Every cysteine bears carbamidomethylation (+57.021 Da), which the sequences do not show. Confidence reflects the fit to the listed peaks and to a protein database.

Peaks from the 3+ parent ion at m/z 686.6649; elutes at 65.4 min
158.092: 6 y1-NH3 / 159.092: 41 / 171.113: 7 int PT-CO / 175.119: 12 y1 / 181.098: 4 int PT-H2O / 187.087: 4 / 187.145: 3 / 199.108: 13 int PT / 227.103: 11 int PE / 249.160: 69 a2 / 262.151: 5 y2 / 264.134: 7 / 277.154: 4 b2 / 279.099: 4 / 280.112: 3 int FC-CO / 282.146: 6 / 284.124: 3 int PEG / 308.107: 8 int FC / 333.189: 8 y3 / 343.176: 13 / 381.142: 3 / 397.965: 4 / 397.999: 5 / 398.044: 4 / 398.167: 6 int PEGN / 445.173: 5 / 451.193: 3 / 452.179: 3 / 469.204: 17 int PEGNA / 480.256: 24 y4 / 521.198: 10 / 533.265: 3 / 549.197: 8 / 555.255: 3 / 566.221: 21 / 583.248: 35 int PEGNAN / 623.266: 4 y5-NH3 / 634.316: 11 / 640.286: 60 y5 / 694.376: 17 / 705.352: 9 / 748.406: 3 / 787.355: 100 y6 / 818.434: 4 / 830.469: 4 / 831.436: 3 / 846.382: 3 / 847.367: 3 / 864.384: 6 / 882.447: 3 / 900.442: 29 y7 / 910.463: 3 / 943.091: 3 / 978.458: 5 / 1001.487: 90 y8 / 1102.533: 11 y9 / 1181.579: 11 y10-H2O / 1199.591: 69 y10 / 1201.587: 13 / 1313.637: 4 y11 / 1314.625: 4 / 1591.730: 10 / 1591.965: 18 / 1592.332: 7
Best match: YIPEGNANPTTLFCFASR, 99%
PTMs: only the fixed ones; Calculated monoisotopic mass: 2056.9677 Da; Precursor error: +2.5 ppm; Intensity explained: 69%; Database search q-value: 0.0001; Precursor neutral mass: 2056.973 Da; Order taken from the database: Y1-I2, P3-A7

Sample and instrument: Species sampled: Schistosoma mansoni. Conditions of this sample: material: esophageal fragment; time: adult, 45 days after mouse infection. Enzyme: trypsin.